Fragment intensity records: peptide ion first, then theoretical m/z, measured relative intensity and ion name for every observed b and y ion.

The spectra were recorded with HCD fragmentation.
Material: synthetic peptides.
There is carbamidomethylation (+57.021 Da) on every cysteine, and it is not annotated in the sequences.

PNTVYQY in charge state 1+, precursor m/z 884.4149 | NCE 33
```text
212.10|43 b2+,
310.14|6 y2+,
313.15|100 b3+,
412.22|33 b4+,
473.20|4 y3+,
575.28|7 b5+,
703.34|4 b6+
```

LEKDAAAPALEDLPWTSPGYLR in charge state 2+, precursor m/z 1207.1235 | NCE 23
```text
175.12|8 y1+,
288.20|2 y2+,
371.23|2 b3+,
486.26|10 b4+,
557.29|9 b5+,
605.34|19 y5+,
628.33|26 b6+,
692.37|12 y6+,
699.37|96 b7+,
793.42|7 y7+,
796.42|4 b8+,
857.94|4 y15++,
867.46|9 b9+,
980.54|12 b10+,
1076.55|52 y9+,
1086.06|20 y20++,
1109.58|10 b11+,
1189.64|40 y10+,
1224.61|24 b12+,
1304.66|12 y11+,
1337.69|30 b13+,
1433.71|13 y12+,
1434.75|6 b14+,
1546.79|6 y13+,
1617.83|3 y14+,
1620.83|6 b15+,
1714.88|100 y15+,
1721.87|7 b16+,
1785.92|19 y16+,
1808.91|5 b17+,
1856.95|6 y17+,
1927.99|4 y18+
```

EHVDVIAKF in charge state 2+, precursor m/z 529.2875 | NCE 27
```text
166.09|26 y1+,
267.11|100 b2+,
294.18|61 y2+,
365.22|38 y3+,
366.18|39 b3+,
446.75|26 b8++,
464.77|49 y8++,
478.30|25 y4+,
481.20|21 b4+,
577.37|15 y5+,
580.27|58 b5+,
692.40|51 y6+,
693.36|62 b6+,
764.39|82 b7+,
791.47|75 y7+,
892.49|6 b8+
```

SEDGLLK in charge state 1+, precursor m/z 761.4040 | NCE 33
```text
147.11|40 y1+,
217.08|38 b2+,
260.20|100 y2+,
332.11|26 b3+,
373.28|13 y3+,
389.13|97 b4+,
430.30|66 y4+,
502.21|67 b5+,
545.33|45 y5+,
615.30|10 b6+,
674.37|5 y6+
```

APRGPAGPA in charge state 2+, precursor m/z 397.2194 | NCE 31
```text
169.10|3 b2+,
187.11|53 y2+,
240.14|2 b5++,
244.13|12 y3+,
325.20|6 b3+,
352.70|5 b8++,
361.70|2 y8++,
382.22|3 b4+,
479.27|9 b5+,
550.31|21 b6+,
607.33|100 b7+,
625.34|4 y7+,
722.39|5 y8+
```